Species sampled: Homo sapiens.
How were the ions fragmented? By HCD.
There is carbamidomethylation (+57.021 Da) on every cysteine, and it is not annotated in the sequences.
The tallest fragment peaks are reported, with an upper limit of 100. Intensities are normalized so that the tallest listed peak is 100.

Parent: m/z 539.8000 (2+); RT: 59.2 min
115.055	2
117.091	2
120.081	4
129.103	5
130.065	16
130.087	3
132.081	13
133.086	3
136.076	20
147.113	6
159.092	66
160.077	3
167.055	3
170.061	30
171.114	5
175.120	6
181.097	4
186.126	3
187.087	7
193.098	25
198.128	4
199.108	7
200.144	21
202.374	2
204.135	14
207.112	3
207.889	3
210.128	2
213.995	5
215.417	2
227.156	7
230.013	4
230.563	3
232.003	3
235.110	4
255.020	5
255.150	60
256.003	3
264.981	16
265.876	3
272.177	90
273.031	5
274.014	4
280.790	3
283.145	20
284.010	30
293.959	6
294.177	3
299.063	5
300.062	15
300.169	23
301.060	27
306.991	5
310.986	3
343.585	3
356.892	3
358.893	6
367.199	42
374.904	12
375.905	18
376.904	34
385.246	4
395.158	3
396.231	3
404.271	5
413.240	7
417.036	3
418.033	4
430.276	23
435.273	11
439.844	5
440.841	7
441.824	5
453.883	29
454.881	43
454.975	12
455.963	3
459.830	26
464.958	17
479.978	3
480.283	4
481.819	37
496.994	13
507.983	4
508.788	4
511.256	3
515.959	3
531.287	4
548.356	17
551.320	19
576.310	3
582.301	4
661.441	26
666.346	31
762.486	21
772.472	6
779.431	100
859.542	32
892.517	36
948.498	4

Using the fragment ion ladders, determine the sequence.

The precursor has m/z 539.8000 and charge 2+, which gives a neutral mass of 1077.585 Da.

y ions: C-terminus first, starting mass water plus a proton (19.018):
y1 147.113: +128.095 = K
y2 204.135: +57.022 = G
y3 367.199: +163.064 = Y
y4 480.283: +113.084 = L/I
y5 551.320: +71.037 = A
y6 666.346: +115.026 = D
y7 779.431: +113.085 = L/I
y8 892.517: +113.086 = L/I
Interval from the last y ion to the full peptide (MH+): 186.08 = W

The spectrum matches WLLDALYGK, whose calculated mass is 1077.586 Da. The ladders do not distinguish L from I.

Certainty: 99%
Assigned peaks: 147.113 [y1], 204.135 [y2], 367.199 [y3], 480.283 [y4], 551.320 [y5], 666.346 [y6], 779.431 [y7], 892.517 [y8], 300.169 [b2], 129.103 [y1-H2O], 130.087 [y1-NH3], 186.126 [y2-H2O], 272.177 [a2], 531.287 [precursor-NH3++], 413.240 [int LLDA], 136.076 [imm. Y], 159.092 [imm. W]